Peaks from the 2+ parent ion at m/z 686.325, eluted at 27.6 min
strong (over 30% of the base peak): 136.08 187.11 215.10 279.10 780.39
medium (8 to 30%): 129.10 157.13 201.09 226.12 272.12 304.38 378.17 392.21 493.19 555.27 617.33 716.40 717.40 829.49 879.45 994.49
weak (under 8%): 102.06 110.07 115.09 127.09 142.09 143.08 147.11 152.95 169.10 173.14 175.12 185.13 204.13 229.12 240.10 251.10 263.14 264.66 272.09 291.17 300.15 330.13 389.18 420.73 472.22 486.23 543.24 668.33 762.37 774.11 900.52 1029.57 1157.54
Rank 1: DVYDVPQYTSGK
Conf.: 99%
Alternatives: none in contention
Mods: none
Formula: C61H90N14O22
Matched intensity: 69%
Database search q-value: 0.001
Measured neutral mass: 1370.635 Da
Order not shown by the fragments: D1-V2, P6-Q7
Fragment assignments: a2 (187.11) | y7 (780.39) | Imm-Y (136.08) | b2 (215.10) | YD internal (279.10) | b4 (493.19) | PQ internal (226.12) | y5 (555.27) | y8 (879.45) | y4 (392.21) | y9 (994.49) | b3 (378.17) | y1-H2O (129.10) | PQY internal (389.18) | y10 (1157.54) | y2 (204.13) | y3 (291.17) | y1 (147.11) | YD-CO internal (251.10) | VY internal (263.14)

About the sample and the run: The sample originates from Prorocentrum donghaiense. Sample details: material: cells (field phytoplankton); setting: coastal sea, dinoflagellate bloom area; extract: tryptic peptides, high-pH reversed-phase fraction. Protease for the digest: trypsin. MS instrument: Q Exactive HF | fragmentation: HCD.